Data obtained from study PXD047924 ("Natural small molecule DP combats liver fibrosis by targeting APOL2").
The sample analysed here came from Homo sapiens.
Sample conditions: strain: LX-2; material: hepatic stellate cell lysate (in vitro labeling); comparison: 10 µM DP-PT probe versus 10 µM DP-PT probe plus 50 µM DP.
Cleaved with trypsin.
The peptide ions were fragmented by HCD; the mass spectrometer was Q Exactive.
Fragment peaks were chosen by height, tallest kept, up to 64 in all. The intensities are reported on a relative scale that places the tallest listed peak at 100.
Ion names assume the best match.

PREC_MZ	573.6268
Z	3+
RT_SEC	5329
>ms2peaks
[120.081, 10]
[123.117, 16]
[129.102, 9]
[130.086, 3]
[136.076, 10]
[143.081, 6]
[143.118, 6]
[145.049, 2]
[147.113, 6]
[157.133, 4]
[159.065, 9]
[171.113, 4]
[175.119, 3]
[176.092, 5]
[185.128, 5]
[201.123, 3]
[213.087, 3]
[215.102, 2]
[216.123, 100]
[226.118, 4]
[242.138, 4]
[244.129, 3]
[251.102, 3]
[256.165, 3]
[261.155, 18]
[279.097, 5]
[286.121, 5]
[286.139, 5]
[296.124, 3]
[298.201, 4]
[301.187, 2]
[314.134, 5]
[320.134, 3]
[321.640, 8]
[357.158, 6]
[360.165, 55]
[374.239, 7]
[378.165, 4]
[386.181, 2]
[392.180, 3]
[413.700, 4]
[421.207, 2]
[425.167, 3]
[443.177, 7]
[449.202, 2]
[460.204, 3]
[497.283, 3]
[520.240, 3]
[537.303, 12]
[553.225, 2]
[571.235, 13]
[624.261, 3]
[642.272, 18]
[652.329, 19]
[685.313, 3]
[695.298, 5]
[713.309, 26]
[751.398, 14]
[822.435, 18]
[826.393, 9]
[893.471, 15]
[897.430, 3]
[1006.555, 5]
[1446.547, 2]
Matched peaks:
y1 147.113
y2 261.155
y3 374.239
y4 537.303
y5 652.329
y6 751.398
y7 822.435
y8 893.471
y9 1006.555
b2 213.087
b3 314.134
b4 443.177
b5 571.235
b6 642.272
b7 713.309
b8 826.393
b9 897.430
y1-H2O 129.102
y1-NH3 130.086
y2-NH3 244.129
b3-H2O 296.124
b4-H2O 425.167
b5-H2O 553.225
b6-H2O 624.261
b7-H2O 695.298
a3 286.139
a7 685.313
AA internal 143.081
AV-CO internal 143.118
AL-CO internal 157.133
AV internal 171.113
AL internal 185.128
VD internal 215.102
DY-CO internal 251.102
AAL internal 256.165
DY internal 279.097
VDY internal 378.165
DYI internal 392.180
AVDY internal 449.202
immonium Y 136.076
Likeliest peptide: PDTEQAALAAVDYINK
Confidence in the match: almost certain
Mods: none
Precursor error: +3.7 ppm
Explained intensity: 53%
Protein match: Alpha-2-HS-glycoprotein (AHSG, P12763)
Location: 35-50
Species: Bos taurus
Precursor neutral mass: 1717.859 Da
Specificity: one end was not made by the enzyme